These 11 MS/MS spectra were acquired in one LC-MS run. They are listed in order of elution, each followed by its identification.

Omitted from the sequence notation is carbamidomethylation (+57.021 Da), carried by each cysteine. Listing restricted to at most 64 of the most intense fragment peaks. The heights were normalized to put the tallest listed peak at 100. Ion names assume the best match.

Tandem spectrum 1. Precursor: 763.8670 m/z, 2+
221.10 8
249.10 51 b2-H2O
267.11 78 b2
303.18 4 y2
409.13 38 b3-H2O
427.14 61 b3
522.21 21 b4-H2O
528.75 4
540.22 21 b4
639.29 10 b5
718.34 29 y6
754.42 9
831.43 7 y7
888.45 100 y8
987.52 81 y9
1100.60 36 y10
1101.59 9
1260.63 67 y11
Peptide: EHCIVGITANEQR
Match confidence: 0.90
Mass error: -7.4 ppm | Explained intensity: 95% | Protein: Aspartate ammonia-lyase (aspA, Q88C45)

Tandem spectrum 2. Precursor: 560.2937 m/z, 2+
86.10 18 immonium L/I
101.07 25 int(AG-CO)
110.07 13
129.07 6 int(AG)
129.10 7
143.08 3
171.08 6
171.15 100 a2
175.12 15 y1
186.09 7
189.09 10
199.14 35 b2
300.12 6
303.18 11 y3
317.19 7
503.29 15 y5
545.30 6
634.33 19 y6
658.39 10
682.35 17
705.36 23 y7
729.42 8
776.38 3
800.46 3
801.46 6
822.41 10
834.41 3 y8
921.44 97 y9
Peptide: VVSEAMSIAGR
Match confidence: 0.99
Mass error: -2.3 ppm | Explained intensity: 75% | Protein: ATPase AAA-type core domain-containing protein (PP_0640, Q88Q58)

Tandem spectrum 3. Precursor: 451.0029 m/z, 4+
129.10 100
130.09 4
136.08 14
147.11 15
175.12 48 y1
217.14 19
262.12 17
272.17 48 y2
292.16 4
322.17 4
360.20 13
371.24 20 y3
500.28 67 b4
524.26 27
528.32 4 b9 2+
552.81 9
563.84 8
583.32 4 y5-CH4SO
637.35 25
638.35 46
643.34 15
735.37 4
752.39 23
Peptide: LKEELKLSNVM[+15.9949]EVPR
Match confidence: 0.90
Mass error: +0.5 ppm | Explained intensity: 35% | Protein: Large ribosomal subunit protein uL5 (rplE, Q88QM3)

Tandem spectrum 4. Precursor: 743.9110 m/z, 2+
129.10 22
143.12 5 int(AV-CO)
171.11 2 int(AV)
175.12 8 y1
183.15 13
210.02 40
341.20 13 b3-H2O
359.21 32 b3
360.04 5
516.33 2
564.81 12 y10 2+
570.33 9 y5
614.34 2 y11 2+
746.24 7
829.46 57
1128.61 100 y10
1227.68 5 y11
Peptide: KMVPAYNLPQAVR
Match confidence: 0.90
Mass error: -3.5 ppm | Explained intensity: 56% | Protein: Long-chain-fatty-acid--CoA ligase (fadD-I, Q88EB7)

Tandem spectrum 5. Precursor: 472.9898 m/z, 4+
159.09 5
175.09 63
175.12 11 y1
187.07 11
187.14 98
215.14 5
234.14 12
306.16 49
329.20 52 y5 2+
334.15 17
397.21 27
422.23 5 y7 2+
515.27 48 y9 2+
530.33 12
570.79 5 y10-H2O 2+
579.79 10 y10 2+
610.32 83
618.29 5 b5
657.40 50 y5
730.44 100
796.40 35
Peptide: QFLDNLEGEADPEKKR
Match confidence: 0.90
Mass error: -1.4 ppm | Explained intensity: 26% | Protein: GMP synthase [glutamine-hydrolyzing] (guaA, Q88P21)

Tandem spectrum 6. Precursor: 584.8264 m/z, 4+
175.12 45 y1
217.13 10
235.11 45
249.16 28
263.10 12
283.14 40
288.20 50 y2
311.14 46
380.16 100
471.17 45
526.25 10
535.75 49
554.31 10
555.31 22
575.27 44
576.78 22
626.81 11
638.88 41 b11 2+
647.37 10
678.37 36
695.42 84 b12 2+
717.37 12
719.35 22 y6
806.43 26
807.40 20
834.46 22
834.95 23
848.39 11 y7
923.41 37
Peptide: RVQQVLGREPLLVEGNEMIR
Match confidence: 0.90
Mass error: -1.3 ppm | Explained intensity: 27% | Protein: GTP cyclohydrolase 1 type 2 homolog (ybgI, Q88NB0)

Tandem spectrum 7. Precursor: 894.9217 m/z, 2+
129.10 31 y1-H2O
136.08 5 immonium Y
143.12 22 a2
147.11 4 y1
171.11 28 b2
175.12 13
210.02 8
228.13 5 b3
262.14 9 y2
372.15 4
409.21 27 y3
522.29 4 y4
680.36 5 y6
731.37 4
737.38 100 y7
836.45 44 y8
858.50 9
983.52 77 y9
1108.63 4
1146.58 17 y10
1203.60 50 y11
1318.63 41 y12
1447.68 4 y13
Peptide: VAGNEDGYFVGGTLFDK
Match confidence: 0.99
Mass error: -4.3 ppm | Explained intensity: 92% | Protein: methylmalonate-semialdehyde dehydrogenase (CoA acylating) (mmsA-I, Q88Q97)

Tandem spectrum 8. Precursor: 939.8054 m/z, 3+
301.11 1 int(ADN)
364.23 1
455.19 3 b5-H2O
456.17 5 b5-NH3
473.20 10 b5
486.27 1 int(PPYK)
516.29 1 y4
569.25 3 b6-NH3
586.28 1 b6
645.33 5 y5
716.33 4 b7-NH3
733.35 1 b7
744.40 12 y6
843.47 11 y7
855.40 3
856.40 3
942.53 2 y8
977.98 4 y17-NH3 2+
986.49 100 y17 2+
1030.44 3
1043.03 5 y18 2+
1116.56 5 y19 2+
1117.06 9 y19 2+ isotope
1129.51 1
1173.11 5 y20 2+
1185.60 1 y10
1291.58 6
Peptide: TADNAIFIPPYKADDQDVVVELNNR
Match confidence: 0.90
Mass error: -1.3 ppm | Explained intensity: 92% | Protein: NADH-quinone oxidoreductase subunit C/D (nuoC, Q88FH5)

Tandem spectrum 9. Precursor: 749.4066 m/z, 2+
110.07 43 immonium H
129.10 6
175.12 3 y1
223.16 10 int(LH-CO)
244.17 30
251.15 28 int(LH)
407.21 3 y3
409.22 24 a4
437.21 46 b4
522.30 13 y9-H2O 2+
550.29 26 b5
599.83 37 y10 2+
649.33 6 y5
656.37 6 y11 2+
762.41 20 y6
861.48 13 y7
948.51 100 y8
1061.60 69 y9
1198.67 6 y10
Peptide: GELHLSVLIETMR
Match confidence: 0.99
Mass error: -2.3 ppm | Explained intensity: 93% | Protein: Large ribosomal subunit assembly factor BipA (typA, Q88CY5)

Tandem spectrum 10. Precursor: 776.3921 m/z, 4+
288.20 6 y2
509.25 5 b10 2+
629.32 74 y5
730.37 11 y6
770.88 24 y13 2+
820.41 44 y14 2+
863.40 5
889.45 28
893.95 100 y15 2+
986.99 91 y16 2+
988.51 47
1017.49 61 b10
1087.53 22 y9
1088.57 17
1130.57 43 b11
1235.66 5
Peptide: SGTLKDPFGNIWFVSTHKEDLTPDEIR
Match confidence: 0.90
Mass error: -2.1 ppm | Explained intensity: 82% | Protein: Glyoxalase family protein (PP_3444, Q88HB6)

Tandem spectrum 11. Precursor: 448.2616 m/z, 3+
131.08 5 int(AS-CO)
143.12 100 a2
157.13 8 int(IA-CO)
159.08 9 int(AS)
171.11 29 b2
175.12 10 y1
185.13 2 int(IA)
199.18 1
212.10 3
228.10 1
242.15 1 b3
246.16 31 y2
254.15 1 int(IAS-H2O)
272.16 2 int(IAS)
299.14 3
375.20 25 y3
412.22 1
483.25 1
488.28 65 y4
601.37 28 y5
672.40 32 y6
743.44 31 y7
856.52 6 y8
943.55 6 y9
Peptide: GIASASLAAILEAR
Match confidence: 0.99
Mass error: +1.0 ppm | Explained intensity: 97% | Protein: CTP synthase (pyrG, Q88MG1)

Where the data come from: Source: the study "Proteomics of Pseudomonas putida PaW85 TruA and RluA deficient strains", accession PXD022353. The analysed material came from Pseudomonas putida KT2440. Sample conditions: strain: PaW85 (KT2440 isogenic); material: whole cells; genotype: rluA deletion; medium: M9 glucose + casamino acids; time: mid-log phase. The digest was prepared with trypsin. The instrument used was LTQ Orbitrap XL.